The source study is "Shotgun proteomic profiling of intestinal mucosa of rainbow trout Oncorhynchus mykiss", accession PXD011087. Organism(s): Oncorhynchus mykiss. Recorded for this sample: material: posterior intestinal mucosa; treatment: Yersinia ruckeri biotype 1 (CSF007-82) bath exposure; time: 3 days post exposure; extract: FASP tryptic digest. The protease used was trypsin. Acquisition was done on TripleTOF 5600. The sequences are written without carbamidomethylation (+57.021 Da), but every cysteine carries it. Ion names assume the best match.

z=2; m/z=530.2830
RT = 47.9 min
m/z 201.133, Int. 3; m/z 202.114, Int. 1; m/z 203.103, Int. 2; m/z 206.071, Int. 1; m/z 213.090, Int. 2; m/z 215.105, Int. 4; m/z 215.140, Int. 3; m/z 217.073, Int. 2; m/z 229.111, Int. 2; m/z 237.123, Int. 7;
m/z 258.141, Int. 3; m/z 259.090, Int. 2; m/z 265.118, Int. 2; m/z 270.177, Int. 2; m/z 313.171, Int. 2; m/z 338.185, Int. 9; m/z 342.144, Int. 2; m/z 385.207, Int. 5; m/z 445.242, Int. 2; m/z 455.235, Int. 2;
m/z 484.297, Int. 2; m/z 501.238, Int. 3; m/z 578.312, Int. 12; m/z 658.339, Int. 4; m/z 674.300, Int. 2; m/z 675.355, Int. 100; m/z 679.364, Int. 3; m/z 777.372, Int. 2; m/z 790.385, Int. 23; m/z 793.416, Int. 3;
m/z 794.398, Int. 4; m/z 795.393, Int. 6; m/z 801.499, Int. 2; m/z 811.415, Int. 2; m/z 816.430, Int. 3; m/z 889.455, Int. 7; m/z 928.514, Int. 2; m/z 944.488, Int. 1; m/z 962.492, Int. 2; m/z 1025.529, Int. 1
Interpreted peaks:
578.312,y5
675.355,y6
338.185,y6^2
790.385,y7
889.455,y8
270.177,b3
385.207,b4
658.339,y6-17
215.105,internal VD
First choice: GLVDPGQFAR
Certainty: 90%
Lower-ranked matches: -
Modified residues: none | Elemental formula: C47H74N14O14 | Calculated mass: 1058.5509 Da | Precursor error: +0.5 ppm | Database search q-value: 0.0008 | Neutral mass: 1058.551 Da | Residues the ladder does not order: G1-L2, G6-R10